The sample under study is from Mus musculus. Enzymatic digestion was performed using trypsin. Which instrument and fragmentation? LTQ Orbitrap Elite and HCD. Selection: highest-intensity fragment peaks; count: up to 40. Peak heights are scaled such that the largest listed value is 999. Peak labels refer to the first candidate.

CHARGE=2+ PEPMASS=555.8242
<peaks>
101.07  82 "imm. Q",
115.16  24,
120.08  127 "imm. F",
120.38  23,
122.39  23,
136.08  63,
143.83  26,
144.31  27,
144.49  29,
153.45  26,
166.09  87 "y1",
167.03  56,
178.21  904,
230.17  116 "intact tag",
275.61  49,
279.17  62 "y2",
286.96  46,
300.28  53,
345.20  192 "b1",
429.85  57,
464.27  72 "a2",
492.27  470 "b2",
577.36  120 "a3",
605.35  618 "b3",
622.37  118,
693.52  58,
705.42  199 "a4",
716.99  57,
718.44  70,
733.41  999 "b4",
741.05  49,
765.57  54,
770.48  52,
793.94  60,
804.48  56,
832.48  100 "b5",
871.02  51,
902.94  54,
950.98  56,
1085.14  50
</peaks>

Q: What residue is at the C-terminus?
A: F, that is, phenylalanine.

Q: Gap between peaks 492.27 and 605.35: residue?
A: The difference is 113.08, which corresponds to leucine or isoleucine (L/I), residue mass 113.08.

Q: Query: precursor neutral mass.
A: The value is 1109.634 Da, the product of (m/z − 1.00728) and 2.

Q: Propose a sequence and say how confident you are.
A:
#1 [TMT6plex]-DFLQVIF: very high

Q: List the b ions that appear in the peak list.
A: b1, b2, b3, b4 and b5.